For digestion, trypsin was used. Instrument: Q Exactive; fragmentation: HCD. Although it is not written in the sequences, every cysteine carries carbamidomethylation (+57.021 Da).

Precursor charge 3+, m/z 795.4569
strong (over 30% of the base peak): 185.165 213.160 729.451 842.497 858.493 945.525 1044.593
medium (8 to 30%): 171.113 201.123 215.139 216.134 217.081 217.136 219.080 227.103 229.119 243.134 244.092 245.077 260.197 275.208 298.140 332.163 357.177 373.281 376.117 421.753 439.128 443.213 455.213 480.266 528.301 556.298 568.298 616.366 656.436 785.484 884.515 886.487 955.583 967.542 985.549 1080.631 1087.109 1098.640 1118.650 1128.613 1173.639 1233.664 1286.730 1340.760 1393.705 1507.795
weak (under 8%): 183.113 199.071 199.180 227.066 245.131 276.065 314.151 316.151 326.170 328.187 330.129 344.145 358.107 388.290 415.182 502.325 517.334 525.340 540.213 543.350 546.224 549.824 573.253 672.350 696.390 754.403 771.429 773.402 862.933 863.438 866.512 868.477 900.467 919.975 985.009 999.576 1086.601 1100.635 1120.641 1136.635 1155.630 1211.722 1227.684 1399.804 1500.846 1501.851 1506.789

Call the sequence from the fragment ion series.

The precursor at m/z 795.4569 with charge 3+ has a neutral mass of 2383.349 Da.

Stepping through the y ions from the C-terminus, beginning from water plus a proton (19.018):
y2 260.197: +241.179 = a gap that could be K + L/I
y3 373.281: +113.084 = L/I
y4 502.325: +129.044 = E
y5 616.366: +114.041 = N
y6 729.451: +113.085 = L/I
y7 858.493: +129.042 = E
y8 945.525: +87.032 = S
y9 1044.593: +99.068 = V
y10 1173.639: +129.046 = E
y11 1286.730: +113.091 = L/I
y12 1399.804: +113.074 = L/I
y13 1500.846: +101.042 = T
Delta mass, final y ion to intact peptide (MH+): 883.51 = an unassigned stretch

The b series goes from the N-terminus, and its starting value is a proton (1.007):
b2 213.160: +212.153 = a gap that could be L/I + V
b3 328.187: +115.027 = D
b4 443.213: +115.026 = D
b5 556.298: +113.085 = L/I
b7 771.429: +215.131 = a gap that could be K + S
b8 884.515: +113.086 = L/I
b9 985.549: +101.034 = T
b10 1098.640: +113.091 = L/I
b11 1211.722: +113.082 = L/I
b12 1340.760: +129.038 = E

Putting the steps together: [gap 212.153]DDL[gap 215.131]LTLLEVSELNEL[gap 241.179]. This is not a full sequence. L = Leu or Ile.

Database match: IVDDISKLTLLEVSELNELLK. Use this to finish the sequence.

IV accounts for the 212.153 gap (calc. 212.152).
SK accounts for the 215.131 gap (calc. 215.127).
LK accounts for the 241.179 gap (calc. 241.179).
Whole peptide: calculated 2383.346 Da, measured 2383.349.

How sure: 99%
Matched peaks:
183.113,internal IS-H2O
185.165,a2
199.071,internal SE-H2O
201.123,internal IS
213.160,b2
215.139,internal LT
216.134,internal SK
217.081,internal SE
229.119,internal DI
243.134,internal LE
244.092,internal NE
260.197,y2
298.140,internal DIS-H2O
316.151,internal DIS
328.187,b3
330.129,internal VDD
344.145,internal DDI
357.177,internal ELN
373.281,y3
443.213,b4
502.325,y4
528.301,a5
549.824,b10++
556.298,b5
616.366,y5
729.451,y6
754.403,b7-NH3
771.429,b7
858.493,y7
884.515,b8
945.525,y8
967.542,b9-H2O
985.549,b9
1044.593,y9
1080.631,b10-H2O
1086.601,y19++
1087.109,y19++ isotope
1098.640,b10
1155.630,y10-H2O
1173.639,y10
1211.722,b11
1286.730,y11
1340.760,b12
1399.804,y12
1500.846,y13
1501.851,y13 isotope
Further peaks fit a co-eluting peptide: GIEDMLSMICDYIPEVEIKK, 3+, precursor 795.06. Ions: b2 171.113, y2 275.208, y3 388.290, b4 415.182, y4 517.334, b5 546.224, y7 842.497, y8 955.583, y9 1118.650, y10 1233.664, y11 1393.705, y12 1506.789